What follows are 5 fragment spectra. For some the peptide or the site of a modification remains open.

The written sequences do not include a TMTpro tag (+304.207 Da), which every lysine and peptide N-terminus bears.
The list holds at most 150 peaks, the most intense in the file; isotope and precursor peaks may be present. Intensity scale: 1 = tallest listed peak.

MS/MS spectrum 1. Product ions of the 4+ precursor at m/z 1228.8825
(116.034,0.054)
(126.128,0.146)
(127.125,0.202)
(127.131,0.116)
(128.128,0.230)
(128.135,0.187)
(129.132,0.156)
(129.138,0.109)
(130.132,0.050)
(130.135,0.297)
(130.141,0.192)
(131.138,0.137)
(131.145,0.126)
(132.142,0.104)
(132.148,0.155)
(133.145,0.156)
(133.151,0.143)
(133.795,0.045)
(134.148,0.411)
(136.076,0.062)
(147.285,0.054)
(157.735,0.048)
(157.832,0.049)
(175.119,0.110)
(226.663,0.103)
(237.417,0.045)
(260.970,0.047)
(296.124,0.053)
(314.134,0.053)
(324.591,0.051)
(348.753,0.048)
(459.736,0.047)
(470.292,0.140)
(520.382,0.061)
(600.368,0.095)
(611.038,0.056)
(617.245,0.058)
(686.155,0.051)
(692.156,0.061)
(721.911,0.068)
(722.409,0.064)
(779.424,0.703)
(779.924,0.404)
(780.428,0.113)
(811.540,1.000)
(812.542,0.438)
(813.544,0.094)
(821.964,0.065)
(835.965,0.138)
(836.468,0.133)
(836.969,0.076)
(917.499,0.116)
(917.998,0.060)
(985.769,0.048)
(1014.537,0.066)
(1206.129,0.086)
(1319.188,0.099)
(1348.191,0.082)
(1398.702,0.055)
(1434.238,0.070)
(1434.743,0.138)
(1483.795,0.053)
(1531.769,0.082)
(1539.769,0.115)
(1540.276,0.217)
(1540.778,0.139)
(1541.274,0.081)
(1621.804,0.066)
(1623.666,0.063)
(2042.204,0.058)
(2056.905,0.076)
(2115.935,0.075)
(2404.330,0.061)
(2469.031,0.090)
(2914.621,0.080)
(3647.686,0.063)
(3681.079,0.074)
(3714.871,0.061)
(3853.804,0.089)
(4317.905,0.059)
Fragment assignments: y7 (811.540); b8++ (779.424); y7 isotope (812.542); reporter (134.148); b8++ isotope (779.924); reporter (130.135); reporter (128.128); y29++ isotope (1540.276); reporter (127.125); reporter (130.141); reporter (128.135); reporter (129.132); reporter (133.145); reporter (132.148); reporter (126.128); reporter (133.151); b3++ (470.292); y29++ 2nd isotope (1540.778); b21-H2O++ isotope (1434.743); b9++ (835.965); reporter (131.138); b9++ isotope (836.468); reporter (131.145); b10++ (917.499); reporter (127.131); y29++ (1539.769); b8++ 2nd isotope (780.428); y1 (175.119); reporter (129.138); reporter (132.142); y24++ (1319.188); b5++ (600.368); y7 2nd isotope (813.544); y22++ (1206.129); y29++ 3rd isotope (1541.274); b9++ 2nd isotope (836.969); b21-H2O++ (1434.238); b7++ (721.911); b12-H2O++ (1014.537); b7++ isotope (722.409); immonium Y (136.076); b10++ isotope (917.998); internal PDT-H2O (296.124); internal PDT (314.134); reporter (130.132)
First choice: KSDLFQDDLYPDTAGPEAALEAEEWVSGRDADPILISLR at M+1 (prob. 90%)
Calculated mass: 4910.5111 Da
Bonds covered: 10 of 38

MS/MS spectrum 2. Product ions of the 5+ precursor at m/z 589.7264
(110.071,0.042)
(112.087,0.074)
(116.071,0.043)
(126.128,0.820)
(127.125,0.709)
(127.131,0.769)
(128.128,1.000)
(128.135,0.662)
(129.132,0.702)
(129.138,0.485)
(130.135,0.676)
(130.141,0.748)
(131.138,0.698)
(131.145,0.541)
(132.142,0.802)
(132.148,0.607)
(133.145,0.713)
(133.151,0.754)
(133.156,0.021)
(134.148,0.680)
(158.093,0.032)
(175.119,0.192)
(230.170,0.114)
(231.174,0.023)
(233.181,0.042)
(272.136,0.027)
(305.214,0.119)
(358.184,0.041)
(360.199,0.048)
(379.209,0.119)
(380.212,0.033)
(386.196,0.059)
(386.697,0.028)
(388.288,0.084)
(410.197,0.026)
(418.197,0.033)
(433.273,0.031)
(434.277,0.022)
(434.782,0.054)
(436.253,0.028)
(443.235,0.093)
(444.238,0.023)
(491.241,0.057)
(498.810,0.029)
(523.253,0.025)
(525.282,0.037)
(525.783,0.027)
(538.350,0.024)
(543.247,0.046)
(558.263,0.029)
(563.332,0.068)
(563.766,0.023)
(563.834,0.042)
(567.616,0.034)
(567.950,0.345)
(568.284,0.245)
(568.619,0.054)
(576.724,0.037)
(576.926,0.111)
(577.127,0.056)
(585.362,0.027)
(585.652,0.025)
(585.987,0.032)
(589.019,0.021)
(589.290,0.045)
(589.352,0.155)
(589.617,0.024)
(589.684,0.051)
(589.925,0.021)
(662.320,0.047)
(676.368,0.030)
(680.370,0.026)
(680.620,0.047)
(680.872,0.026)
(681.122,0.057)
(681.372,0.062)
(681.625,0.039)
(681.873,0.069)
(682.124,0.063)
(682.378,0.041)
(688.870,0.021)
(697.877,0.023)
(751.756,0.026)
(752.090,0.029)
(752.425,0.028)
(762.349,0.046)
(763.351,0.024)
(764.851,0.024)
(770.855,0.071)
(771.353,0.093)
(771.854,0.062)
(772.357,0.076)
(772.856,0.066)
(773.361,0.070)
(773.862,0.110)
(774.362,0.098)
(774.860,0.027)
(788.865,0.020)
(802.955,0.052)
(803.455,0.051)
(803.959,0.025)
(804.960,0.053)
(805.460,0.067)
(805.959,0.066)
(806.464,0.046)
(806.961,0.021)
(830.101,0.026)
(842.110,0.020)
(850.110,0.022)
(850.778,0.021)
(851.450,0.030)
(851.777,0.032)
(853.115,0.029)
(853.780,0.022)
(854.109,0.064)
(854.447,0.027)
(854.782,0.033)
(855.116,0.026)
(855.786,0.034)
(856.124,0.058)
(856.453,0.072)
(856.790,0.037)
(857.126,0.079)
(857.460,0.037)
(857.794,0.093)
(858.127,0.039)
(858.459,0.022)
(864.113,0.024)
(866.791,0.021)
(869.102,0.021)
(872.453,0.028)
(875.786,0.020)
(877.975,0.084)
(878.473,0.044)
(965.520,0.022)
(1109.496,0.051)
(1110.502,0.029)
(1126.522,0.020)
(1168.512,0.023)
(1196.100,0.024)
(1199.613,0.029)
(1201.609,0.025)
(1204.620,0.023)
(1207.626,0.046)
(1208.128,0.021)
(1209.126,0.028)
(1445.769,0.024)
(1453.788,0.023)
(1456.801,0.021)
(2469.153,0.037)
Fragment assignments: reporter (128.128); reporter (126.128); reporter (132.142); reporter (127.131); reporter (133.151); reporter (130.141); reporter (133.145); reporter (127.125); reporter (129.132); reporter (131.138); reporter (134.148); reporter (130.135); reporter (128.135); reporter (132.148); reporter (131.145); reporter (129.138); y1 (175.119); intact tag (305.214); parent-CH4SO^5 isotope (576.926); y4-CH4SO (443.235); immonium R-NH3 (112.087); b4++ (563.332); y7-CH4SO++ (386.196); parent-CH4SO^5 2nd isotope (577.127); b2++ (434.782); y3 (360.199); b4++ isotope (563.834); parent-CH4SO^5 (576.724); y7++ (418.197); y1-NH3 (158.093); b3++ (498.810); y5-CH4SO (558.263); b1 (436.253); y7-CH4SO++ isotope (386.697); y2-NH3 (272.136); b7+++ (585.362); y4-CH4SO isotope (444.238); reporter (133.156); y10-CH4SO (1126.522)
First choice: MKQEPVKPEEGRDM[Oxidation]ANR at M+1 (prob. 90%)
Calculated mass: 2942.5888 Da
Bonds covered: 8 of 16

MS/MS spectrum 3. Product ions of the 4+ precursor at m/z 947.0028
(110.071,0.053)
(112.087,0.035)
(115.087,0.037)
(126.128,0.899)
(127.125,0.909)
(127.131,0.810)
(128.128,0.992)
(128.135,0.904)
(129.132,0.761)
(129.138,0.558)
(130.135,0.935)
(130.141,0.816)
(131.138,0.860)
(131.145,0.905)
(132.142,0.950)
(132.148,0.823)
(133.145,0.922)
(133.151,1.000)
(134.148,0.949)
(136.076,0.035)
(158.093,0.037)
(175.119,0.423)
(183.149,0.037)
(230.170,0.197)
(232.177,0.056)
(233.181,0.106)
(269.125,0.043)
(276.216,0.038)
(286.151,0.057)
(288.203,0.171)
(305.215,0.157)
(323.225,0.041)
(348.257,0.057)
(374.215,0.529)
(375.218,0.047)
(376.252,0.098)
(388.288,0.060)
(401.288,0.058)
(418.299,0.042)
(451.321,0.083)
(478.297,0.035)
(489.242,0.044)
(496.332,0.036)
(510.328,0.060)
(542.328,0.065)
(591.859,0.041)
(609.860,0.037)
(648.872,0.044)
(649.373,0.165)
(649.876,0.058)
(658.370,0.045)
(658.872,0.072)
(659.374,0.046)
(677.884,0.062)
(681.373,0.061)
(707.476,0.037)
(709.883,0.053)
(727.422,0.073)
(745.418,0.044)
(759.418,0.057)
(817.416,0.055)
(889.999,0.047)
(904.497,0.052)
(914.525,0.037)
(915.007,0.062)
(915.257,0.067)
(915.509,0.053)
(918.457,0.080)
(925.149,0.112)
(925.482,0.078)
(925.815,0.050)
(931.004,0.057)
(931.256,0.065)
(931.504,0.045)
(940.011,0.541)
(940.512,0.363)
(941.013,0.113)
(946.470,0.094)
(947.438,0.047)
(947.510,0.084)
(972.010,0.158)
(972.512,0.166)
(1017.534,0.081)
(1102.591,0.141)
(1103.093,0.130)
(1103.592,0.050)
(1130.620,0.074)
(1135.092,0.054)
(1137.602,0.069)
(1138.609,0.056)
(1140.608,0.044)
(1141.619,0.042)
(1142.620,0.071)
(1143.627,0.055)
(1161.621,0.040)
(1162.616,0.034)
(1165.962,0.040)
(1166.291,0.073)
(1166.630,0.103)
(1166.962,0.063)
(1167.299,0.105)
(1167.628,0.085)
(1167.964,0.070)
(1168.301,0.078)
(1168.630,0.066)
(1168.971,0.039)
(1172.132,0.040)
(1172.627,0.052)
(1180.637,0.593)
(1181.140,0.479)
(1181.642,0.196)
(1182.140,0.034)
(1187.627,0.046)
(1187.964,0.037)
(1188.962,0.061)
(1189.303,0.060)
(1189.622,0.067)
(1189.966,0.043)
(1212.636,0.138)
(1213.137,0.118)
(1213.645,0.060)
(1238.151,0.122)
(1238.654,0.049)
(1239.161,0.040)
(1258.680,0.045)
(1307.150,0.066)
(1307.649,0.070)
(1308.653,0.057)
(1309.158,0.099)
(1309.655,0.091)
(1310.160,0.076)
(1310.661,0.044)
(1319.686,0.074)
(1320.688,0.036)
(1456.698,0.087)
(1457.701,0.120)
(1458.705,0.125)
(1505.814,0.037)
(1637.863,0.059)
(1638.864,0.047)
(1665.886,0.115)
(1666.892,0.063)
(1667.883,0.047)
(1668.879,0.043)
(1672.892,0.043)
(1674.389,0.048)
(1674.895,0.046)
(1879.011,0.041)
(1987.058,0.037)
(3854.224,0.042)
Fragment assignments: reporter (133.151); reporter (128.128); reporter (132.142); reporter (134.148); reporter (130.135); reporter (133.145); reporter (127.125); reporter (131.145); reporter (128.135); reporter (126.128); reporter (131.138); reporter (132.148); reporter (130.141); reporter (127.131); reporter (129.132); b9 (1180.637); reporter (129.138); y3 (374.215); y1 (175.119); b9 isotope (1181.642); intact tag (305.215); y10++ (542.328); y2-NH3 (286.151); y3 isotope (375.218); y1-NH3 (158.093); immonium R-NH3 (112.087)
First choice: SIPGFSSLSLSDQMSVLQSVWM[Oxidation]EVLVLGVAQR at M+1 (prob. 50%) / AIENQGRNQEHQVMFSMLEIYKEIIR (prob. 15%)

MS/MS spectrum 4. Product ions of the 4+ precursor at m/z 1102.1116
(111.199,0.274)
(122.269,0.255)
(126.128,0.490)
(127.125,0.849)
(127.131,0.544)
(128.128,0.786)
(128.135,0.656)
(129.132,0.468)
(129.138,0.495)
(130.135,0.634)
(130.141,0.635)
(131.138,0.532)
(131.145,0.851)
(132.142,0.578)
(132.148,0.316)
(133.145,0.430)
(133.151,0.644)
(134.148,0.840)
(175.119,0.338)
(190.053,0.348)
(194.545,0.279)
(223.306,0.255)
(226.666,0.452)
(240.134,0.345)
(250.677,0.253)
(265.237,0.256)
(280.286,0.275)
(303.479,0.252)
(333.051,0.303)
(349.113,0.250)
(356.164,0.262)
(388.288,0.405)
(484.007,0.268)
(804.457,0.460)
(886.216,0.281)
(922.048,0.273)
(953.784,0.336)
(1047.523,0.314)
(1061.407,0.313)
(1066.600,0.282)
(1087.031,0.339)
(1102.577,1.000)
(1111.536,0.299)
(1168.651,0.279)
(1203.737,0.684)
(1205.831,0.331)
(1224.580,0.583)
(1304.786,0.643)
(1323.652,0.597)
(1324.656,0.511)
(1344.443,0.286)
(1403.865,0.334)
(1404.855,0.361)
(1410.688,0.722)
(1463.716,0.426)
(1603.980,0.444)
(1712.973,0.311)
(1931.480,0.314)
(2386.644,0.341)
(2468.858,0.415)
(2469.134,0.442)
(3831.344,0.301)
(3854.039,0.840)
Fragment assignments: reporter (131.145); reporter (127.125); reporter (134.148); reporter (128.128); b11 (1410.688); y8 (1203.737); reporter (128.135); reporter (133.151); y9 (1304.786); reporter (130.141); reporter (130.135); b10 (1323.652); b9 (1224.580); reporter (132.142); reporter (127.131); reporter (131.138); b10 isotope (1324.656); reporter (129.138); reporter (126.128); reporter (129.132); y12 (1603.980); reporter (133.145); internal PAA (240.134); y1 (175.119); y10 (1403.865); reporter (132.148); y15++ (922.048)
First choice: ASFANEDGQVSPGSLLLAGAIAGMPAASLVTPADVIKTR at M+1 (prob. 60%)

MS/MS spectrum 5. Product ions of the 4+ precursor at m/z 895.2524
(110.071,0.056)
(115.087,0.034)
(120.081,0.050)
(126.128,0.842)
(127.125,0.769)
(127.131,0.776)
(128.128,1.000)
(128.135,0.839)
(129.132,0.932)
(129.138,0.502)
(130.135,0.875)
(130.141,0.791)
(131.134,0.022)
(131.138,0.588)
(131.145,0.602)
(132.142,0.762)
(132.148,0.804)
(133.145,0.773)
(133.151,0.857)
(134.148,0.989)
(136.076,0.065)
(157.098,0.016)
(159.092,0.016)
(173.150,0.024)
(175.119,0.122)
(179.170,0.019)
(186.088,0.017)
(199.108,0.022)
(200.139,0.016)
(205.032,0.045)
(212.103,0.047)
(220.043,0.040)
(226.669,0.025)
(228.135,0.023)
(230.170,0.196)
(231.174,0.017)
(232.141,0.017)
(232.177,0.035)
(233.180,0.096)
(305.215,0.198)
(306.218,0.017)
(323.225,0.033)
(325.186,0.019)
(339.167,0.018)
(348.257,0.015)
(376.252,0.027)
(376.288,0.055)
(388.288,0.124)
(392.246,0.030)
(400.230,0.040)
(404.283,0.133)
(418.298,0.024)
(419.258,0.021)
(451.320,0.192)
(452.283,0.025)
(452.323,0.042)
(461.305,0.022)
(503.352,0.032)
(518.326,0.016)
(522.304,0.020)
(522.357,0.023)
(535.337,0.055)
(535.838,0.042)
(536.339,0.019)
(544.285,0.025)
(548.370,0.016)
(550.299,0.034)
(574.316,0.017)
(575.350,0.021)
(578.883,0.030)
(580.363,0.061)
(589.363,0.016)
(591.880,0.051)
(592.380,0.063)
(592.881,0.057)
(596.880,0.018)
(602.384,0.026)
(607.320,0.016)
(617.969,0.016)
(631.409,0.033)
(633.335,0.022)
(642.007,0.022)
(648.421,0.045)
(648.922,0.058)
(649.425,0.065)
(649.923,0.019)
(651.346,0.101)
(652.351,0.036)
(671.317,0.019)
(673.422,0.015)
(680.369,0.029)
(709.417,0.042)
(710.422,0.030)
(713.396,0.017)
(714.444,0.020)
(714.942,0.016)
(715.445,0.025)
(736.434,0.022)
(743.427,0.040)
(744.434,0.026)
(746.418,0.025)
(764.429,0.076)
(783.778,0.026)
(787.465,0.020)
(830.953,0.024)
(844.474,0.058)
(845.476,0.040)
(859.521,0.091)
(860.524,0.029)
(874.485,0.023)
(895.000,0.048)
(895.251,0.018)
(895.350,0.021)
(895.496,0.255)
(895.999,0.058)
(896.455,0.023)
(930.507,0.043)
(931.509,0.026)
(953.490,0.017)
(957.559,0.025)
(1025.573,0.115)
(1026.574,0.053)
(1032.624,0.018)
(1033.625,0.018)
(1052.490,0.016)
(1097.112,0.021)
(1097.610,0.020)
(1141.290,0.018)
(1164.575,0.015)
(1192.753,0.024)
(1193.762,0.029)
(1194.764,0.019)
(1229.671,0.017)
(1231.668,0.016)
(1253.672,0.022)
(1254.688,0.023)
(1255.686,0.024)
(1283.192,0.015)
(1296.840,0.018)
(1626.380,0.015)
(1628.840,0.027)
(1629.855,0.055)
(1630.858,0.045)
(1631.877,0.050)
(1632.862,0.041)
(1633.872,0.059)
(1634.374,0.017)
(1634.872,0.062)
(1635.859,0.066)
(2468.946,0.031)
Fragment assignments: reporter (128.128); reporter (134.148); reporter (129.132); reporter (130.135); reporter (133.151); reporter (126.128); reporter (128.135); reporter (132.148); reporter (130.141); reporter (127.131); reporter (133.145); reporter (127.125); reporter (132.142); reporter (131.145); reporter (131.138); reporter (129.138); intact tag (305.215); y1 (451.320); b1 (404.283); b5 (859.521); immonium Y (136.076); y2 (580.363); y4 (844.474); a1 (376.288); parent++++ (895.000); y1 isotope (452.323); y3 (743.427); y4 isotope (845.476); b3 (631.409); b2 (503.352); b5 isotope (860.524); y3 isotope (744.434); y5 (957.559); reporter (131.134); parent++++ isotope (895.251); intact tag isotope (306.218); y8 (1229.671)
First choice: VVQLDVRDNMVKLNDGSQITYEK at M+1 (prob. 75%) / VVQLDVRDN[Deamidated]MVKLNDGSQITYEK (prob. 5%) / VVQLDVRDNMVKLN[Deamidated]DGSQITYEK (prob. 5%)

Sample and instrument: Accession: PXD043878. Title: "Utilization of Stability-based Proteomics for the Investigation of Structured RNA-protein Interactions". Sample species: Homo sapiens. Conditions of this sample: strain: LNCaP; material: nuclear lysate. Digestion was done with trypsin. Note that the data were acquired on Orbitrap Exploris 480 with HCD fragmentation.